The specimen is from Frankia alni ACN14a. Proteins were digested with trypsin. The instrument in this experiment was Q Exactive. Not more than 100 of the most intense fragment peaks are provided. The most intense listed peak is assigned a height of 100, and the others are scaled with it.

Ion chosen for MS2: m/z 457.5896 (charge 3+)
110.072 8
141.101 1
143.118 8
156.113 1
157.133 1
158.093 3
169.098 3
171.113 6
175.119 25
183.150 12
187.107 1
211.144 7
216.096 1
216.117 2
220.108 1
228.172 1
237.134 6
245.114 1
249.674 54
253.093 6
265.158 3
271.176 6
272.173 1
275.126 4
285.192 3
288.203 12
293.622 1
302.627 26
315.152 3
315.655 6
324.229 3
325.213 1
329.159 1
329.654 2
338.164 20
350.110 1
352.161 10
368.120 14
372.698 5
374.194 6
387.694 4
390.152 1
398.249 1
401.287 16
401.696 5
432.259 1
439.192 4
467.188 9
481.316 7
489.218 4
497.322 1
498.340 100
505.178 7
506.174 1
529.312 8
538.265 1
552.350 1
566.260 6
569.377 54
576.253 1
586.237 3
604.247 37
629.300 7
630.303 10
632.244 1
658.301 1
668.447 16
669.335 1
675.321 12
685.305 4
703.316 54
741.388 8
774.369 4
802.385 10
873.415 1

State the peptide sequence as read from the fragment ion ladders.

With m/z 457.5896 and charge 3+, the precursor has a neutral mass of 1369.747 Da.

y series | from C-terminus | start H2O + H+ (19.018):
y1 175.119: +156.101 = R
y2 288.203: +113.084 = L/I
y3 401.287: +113.084 = L/I
y4 498.340: +97.053 = P
y5 569.377: +71.037 = A
y6 668.447: +99.070 = V
Beyond the last y ion, up to the whole peptide (MH+): 702.31 = residues not identified by this step

For the b series, read from the N-terminus and start from a proton (1.007):
b2 237.134: +236.127 = a gap that could be H + V
b3 374.194: +137.060 = H
b4 489.218: +115.024 = D
b5 604.247: +115.029 = D
b6 703.316: +99.069 = V
b7 802.385: +99.069 = V
b8 873.415: +71.030 = A

From these steps alone: {236.127}HDDVVAPLLR. I and L are not distinguished.

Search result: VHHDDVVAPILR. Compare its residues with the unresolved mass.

- VH: calculated 236.127, observed 236.127
Calculated mass 1369.747 Da; observed 1369.747 Da.

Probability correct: 99%
Ions assigned:
110.072	H immonium
141.101	int(AP-CO)
143.118	int(VA-CO)
158.093	y1-NH3
169.098	int(AP)
171.113	int(VA)
175.119	y1
183.150	int(PI-CO)
211.144	int(PI)
237.134	b2
245.114	b4++
249.674	y4++
253.093	int(HD)
271.176	y2-NH3
275.126	int(HH)
285.192	y5++
288.203	y2
293.622	b5-H2O++
302.627	b5++
324.229	int(PIL)
352.161	b6++
368.120	int(HDD)
374.194	b3
390.152	int(HHD)
401.287	y3
401.696	b7++
467.188	int(HDDV)
481.316	y4-NH3
489.218	b4
498.340	y4
505.178	int(HHDD)
552.350	y5-NH3
569.377	y5
576.253	a5
586.237	b5-H2O
604.247	b5
668.447	y6
675.321	a6
685.305	b6-H2O
703.316	b6
802.385	b7
873.415	b8